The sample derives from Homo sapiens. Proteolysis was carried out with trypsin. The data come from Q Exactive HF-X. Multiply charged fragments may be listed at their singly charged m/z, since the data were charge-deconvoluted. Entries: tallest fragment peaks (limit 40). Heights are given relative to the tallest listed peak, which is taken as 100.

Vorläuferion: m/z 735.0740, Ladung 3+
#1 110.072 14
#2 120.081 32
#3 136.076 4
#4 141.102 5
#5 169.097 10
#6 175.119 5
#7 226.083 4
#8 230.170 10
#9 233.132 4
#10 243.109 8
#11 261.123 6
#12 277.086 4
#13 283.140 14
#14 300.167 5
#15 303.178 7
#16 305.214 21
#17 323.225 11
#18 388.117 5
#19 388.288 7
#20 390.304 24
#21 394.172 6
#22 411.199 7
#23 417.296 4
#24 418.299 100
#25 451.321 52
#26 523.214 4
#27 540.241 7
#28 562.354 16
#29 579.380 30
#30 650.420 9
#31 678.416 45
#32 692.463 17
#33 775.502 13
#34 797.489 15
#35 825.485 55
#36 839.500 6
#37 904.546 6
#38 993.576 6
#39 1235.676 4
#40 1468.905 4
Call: [TMTpro]-IPYFPANQEM[Oxidation]LQK[TMTpro]
How sure: 99%
Mods: a TMTpro tag on the N-terminus, oxidation on M10 and a TMTpro tag on K13
Chemical formula: C89[13C]14H161N19[15N]4O27S
Calculated monoisotopic mass: 2202.2004 Da
Precursor mass error: -0.1 ppm
Matched intensity: 85%
Protein match: Adenylosuccinate synthetase isozyme 1 (ADSS1, Q8N142)
Observed mass: 2202.200 Da
Order taken from the database: P2-Y3, P5-A6, N7-Q8
Ion assignments: 451.321 -> y1+; 579.380 -> y2+; 692.463 -> y3+; 839.500 -> y4+; 418.299 -> b1+; 678.416 -> b3+; 825.485 -> b4+; 993.576 -> b6+; 1235.676 -> b8+; 562.354 -> y2-NH3+; 775.502 -> y4-CH4SO+; 904.546 -> y5-CH4SO+; 390.304 -> a1+; 650.420 -> a3+; 797.489 -> a4+; 141.102 -> internal-PA-CO; 169.097 -> internal-PA; 243.109 -> internal-NQ; 261.123 -> internal-PY; 277.086 -> internal-EM[Oxidation]; 283.140 -> internal-PAN; 411.199 -> internal-PANQ; 540.241 -> internal-PANQE; 120.081 -> imm(F); 136.076 -> imm(Y); 305.214 -> whole tag